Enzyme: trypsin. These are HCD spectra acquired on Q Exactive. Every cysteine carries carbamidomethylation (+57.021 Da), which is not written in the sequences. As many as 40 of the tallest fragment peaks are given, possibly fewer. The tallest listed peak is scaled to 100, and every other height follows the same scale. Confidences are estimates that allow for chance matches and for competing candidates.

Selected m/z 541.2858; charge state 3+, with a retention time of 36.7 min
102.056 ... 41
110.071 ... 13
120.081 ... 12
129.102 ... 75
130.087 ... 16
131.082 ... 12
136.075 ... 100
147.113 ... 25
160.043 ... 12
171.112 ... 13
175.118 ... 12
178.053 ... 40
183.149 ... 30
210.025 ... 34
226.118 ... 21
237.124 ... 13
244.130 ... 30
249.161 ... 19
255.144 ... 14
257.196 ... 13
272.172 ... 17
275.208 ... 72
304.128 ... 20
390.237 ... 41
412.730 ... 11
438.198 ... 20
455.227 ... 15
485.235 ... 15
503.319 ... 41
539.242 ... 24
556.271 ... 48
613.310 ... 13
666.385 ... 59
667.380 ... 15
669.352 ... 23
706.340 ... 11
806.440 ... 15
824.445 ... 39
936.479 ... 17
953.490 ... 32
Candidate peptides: none found